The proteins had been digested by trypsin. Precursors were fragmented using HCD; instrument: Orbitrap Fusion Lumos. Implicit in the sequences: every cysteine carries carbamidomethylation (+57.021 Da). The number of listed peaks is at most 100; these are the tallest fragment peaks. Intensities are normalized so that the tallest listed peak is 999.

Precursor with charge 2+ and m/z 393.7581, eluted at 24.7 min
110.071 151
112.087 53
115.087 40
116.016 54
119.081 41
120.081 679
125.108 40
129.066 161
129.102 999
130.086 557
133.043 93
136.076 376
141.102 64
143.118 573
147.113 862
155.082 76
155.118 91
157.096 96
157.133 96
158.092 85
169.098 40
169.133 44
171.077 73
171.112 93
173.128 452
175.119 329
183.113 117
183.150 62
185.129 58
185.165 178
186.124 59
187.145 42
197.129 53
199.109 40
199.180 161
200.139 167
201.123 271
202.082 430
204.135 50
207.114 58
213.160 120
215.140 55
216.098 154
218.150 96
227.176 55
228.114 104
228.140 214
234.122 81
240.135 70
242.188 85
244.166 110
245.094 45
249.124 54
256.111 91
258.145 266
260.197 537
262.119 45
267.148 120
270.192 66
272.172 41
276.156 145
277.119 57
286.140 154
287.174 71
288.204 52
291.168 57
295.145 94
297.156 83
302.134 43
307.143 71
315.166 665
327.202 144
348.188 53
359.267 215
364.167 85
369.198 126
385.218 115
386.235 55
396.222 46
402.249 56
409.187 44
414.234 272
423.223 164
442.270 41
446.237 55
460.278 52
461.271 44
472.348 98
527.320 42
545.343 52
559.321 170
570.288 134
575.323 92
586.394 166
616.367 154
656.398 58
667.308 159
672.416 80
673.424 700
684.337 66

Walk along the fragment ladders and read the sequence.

For precursor m/z 393.7581 and charge 2+: neutral mass 785.502 Da.

We read the y series from the C-terminus, starting from water plus a proton (19.018):
y1 147.113: +128.095 = K
y2 260.197: +113.084 = L/I
y3 359.267: +99.070 = V
y4 472.348: +113.081 = L/I
y5 586.394: +114.046 = N
y6 673.424: +87.030 = S
Between the last y ion and the whole peptide (MH+): 113.08 = L/I

b series from the N-terminal end, starting value H+ (1.007):
b2 201.123: +200.116 = a gap consistent with L/I + S, or T + V
b3 315.166: +114.043 = N
b5 527.320: +212.154 = a gap consistent with L/I + V
Subtract the last b ion from the whole peptide (MH+, less water): 241.18 = a gap consistent with K + L/I

LSNIVLK, calculated mass 785.501 Da, is the peptide that was matched. These steps cannot tell L from I.

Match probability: 98%
What each peak is:
129.102: y1-18
130.086: y1-17
147.113: y1
173.128: a2
183.113: b2-18
201.123: b2
242.188: y2-18
260.197: y2
287.174: a3
297.156: b3-18
315.166: b3
327.202: internal NIV
359.267: y3
414.234: internal SNIV
472.348: y4
527.320: b5
586.394: y5
656.398: y6-17
673.424: y6